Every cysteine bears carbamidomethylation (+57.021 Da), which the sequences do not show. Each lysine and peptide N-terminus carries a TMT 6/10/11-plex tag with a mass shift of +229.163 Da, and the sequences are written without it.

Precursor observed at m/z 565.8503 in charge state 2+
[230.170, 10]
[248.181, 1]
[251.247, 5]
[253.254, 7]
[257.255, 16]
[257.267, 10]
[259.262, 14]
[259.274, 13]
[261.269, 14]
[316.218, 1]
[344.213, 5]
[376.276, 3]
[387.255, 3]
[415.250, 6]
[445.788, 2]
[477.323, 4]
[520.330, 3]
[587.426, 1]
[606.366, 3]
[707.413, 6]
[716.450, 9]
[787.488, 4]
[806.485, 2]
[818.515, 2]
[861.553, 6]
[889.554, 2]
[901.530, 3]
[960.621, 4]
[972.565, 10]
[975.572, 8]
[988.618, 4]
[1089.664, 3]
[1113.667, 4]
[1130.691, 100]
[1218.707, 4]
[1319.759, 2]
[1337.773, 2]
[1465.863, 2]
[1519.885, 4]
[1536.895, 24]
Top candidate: NAPVGSK - highly likely
Modified residues: only the fixed ones | Chemical formula: C44[13C]8H89N11[15N]2O14 | Intensity explained: 44% | Bond coverage: 4 of 6 | From protein: Actin-related protein 2/3 complex subunit 5 (MGAL_10B032881, A0A8B6DAL8) | Protein positions: 60-66 | Measured neutral mass: 1129.686 Da | Stretches of unproven order: P3-V4, G5-S6
Assigned peaks: tag ion (230.170); a1 (316.218); b1 (344.213); y1 (376.276); a2 (387.255); b2 (415.250); y3 (520.330); y5 (716.450); y6 (787.488); parent (1130.691)

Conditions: Organism(s): Mytilus galloprovincialis. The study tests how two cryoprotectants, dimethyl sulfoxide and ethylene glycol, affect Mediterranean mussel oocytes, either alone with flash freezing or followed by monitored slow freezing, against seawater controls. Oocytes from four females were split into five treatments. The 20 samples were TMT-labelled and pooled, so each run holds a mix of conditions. Sample conditions: material: oocytes; multiplexed conditions: seawater control, DMSO 1.5 M, ethylene glycol 1.5 M, each cryoprotectant with flash freezing or monitored slow freezing; fraction: 5. For digestion, trypsin was used. The mass spectrometer used for acquisition was LTQ Orbitrap Elite.